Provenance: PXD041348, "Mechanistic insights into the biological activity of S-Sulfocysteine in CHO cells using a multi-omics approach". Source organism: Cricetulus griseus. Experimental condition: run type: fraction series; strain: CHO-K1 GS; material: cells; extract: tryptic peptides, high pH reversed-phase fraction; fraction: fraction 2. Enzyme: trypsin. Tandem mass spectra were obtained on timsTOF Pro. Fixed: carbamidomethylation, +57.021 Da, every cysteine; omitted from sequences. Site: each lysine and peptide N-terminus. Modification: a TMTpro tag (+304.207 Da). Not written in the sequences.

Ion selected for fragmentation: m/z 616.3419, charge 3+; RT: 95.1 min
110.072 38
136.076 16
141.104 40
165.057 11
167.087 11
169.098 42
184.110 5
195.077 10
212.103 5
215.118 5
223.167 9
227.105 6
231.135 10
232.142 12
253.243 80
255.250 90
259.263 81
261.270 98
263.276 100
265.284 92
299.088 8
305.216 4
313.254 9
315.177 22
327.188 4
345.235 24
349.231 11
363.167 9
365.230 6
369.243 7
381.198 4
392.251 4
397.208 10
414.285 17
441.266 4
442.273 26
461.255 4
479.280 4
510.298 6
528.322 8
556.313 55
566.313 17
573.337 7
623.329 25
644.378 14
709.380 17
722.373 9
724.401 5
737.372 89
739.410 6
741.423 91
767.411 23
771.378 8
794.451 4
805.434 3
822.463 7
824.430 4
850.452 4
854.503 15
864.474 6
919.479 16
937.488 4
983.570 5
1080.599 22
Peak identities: y2 232.142, y5 573.337, y6 644.378, y7 741.423, y8 854.503, y9 983.570, y10 1080.599, b1 442.273, b2 556.313, b3^2 327.188, b4 767.411, b5 864.474, y2-NH3 215.118, y7-NH3 724.401, a1 414.285, a2 528.322, imm. H 110.072, intact tag 305.216
Assignment: HNPNPEIPALLDGR, 99%
Calculated mass: 1846.0022 Da; Intensity explained: 25%; Cleavages seen: 10 of 13; Measured neutral mass: 1846.004 Da; Specificity: one end was not made by the enzyme